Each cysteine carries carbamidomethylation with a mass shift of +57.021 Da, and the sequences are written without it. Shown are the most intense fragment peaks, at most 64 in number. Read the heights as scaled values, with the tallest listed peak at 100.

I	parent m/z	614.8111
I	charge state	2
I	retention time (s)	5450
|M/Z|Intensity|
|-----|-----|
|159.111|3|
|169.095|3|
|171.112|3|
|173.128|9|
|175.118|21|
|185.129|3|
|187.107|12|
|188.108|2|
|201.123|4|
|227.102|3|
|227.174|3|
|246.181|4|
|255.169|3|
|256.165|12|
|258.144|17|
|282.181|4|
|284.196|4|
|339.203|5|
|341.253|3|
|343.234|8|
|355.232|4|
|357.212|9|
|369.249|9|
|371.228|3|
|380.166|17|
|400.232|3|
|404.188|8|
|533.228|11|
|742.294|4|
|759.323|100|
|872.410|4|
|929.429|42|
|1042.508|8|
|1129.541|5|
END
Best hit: VSIGLPEENDR
Confidence: 99%
Elemental formula: C51H85N15O20
Monoisotopic mass: 1227.6095 Da
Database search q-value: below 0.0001
Stretches of unproven order: P6-E7, N9-D10
Marked peaks: 159.111: a2, 169.095: b2-H2O, 171.112: internal-IG, 173.128: internal-SI-CO, 175.118: y1, 187.107: b2, 201.123: internal-SI, 227.102: internal-PE, 258.144: internal-SIG, 282.181: b3-H2O, 284.196: internal-IGL, 339.203: b4-H2O, 357.212: b4, 371.228: internal-SIGL, 380.166: y6²⁺, 404.188: y3, 533.228: y4, 742.294: y6-NH3, 759.323: y6, 872.410: y7, 929.429: y8, 1042.508: y9, 1129.541: y10

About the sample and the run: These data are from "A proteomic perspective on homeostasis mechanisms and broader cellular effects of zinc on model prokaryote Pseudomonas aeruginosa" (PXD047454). The sample analysed here came from Pseudomonas aeruginosa PAO1. Protein digestion was performed with trypsin. Acquisition was done on Q Exactive.